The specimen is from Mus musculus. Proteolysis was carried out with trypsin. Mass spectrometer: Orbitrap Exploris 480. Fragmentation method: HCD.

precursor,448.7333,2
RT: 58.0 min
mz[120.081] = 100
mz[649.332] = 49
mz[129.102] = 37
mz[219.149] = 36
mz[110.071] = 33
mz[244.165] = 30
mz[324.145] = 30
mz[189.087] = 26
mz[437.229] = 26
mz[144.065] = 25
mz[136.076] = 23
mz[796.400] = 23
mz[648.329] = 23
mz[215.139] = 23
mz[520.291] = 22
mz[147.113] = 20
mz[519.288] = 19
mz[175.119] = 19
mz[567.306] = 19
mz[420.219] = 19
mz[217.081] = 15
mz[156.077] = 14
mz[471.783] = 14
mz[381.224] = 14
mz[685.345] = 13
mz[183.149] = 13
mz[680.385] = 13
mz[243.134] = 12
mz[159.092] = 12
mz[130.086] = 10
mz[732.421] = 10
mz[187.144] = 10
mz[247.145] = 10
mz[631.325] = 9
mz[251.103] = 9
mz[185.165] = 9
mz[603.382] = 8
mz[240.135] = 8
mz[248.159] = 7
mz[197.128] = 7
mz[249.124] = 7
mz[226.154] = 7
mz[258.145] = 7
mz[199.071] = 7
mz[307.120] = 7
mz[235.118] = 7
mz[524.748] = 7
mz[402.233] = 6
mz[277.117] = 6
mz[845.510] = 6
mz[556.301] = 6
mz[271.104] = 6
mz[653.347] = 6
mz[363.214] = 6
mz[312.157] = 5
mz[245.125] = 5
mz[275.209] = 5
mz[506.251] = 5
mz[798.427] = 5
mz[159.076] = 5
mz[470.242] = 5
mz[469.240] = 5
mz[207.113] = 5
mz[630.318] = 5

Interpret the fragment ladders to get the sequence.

The precursor at m/z 448.7333 with charge 2+ has a neutral mass of 895.452 Da.

In the y series, reading runs from the C-terminus and begins at water plus a proton (19.018):
y1 147.113: +128.095 = K
y2 244.165: +97.052 = P
y3 381.224: +137.059 = H
y4 567.306: +186.082 = W
y5 680.385: +113.079 = L/I
Step from the final y ion to the whole peptide (MH+): 216.07 = a gap, perhaps D + T, or E + S

These steps get as far as [gap 216.07]LWHPK, leaving the gaps open. I and L are not distinguished.

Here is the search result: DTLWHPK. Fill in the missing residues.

The gap of 216.07 is DT, calculated 216.075.
Calculated mass 895.455 Da; observed 895.452 Da.

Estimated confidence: 0.99
Marked peaks: y1 147.113 | y2 244.165 | y3 381.224 | y4 567.306 | y5 680.385 | b2 217.081 | y1-H2O 129.102 | y1-NH3 130.086 | y2-H2O 226.154 | y3-H2O 363.214 | b2-H2O 199.071 | b3-H2O 312.157 | a2 189.087 | LWH internal 437.229 | imm(H) 110.071 | imm(W) 159.092